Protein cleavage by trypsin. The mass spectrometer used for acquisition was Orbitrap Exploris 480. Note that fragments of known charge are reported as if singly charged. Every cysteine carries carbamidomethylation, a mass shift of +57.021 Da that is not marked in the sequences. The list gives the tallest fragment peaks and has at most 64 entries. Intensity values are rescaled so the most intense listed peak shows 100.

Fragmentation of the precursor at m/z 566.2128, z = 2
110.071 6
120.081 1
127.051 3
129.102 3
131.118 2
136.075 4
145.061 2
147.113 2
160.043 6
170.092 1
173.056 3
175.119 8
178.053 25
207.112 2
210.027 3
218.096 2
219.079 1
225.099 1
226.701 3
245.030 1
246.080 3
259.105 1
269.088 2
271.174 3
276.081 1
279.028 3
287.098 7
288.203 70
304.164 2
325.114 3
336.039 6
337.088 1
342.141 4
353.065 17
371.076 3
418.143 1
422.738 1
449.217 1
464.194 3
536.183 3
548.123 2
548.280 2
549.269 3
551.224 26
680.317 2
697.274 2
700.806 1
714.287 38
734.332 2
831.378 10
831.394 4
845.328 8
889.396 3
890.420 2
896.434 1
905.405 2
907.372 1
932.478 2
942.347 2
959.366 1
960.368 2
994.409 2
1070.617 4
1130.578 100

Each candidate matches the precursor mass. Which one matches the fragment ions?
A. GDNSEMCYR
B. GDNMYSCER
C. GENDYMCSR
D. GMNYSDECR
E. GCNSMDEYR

B
Matching the b and y ions to the spectrum gives 5 for A, 10 for B, 1 for C, 2 for D and 1 for E.

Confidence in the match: high
Peaks accounted for:
136.08 immonium Y
145.06 a2
173.06 b2
175.12 y1
259.11 a3
269.09 b3-H2O
287.10 b3
304.16 y2
418.14 b4
464.19 y3
551.22 y4
714.29 y5
845.33 y6
942.35 y7-NH3
959.37 y7